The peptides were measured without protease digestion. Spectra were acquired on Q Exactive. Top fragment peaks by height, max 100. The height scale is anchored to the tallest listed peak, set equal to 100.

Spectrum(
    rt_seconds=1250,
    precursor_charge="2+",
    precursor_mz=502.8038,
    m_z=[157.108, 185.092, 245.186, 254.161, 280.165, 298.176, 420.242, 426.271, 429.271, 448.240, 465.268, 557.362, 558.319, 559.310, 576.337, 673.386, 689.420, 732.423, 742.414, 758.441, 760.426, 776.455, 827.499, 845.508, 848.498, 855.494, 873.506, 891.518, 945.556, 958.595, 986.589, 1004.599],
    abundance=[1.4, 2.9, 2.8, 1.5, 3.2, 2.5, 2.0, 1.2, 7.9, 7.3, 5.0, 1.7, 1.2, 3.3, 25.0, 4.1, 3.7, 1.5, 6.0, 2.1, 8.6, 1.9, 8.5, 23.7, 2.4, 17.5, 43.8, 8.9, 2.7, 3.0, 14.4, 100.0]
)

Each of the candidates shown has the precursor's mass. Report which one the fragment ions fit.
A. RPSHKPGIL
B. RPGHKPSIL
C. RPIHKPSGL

Answer: B, RPGHKPSIL.

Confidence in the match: confident
Peak assignments:
internal PS: 185.092
y2: 245.186
b2: 254.161
internal PSI-H2O: 280.165
internal PSI: 298.176
internal KPSI: 426.271
y4: 429.271
b4: 448.240
y5: 557.362
b5-H2O: 558.319
b5-NH3: 559.310
b5: 576.337
b6: 673.386
a7: 732.423
b7-H2O: 742.414
b7: 760.426
a8: 845.508
y8: 848.498
b8-H2O: 855.494
b8: 873.506
prec: 1004.599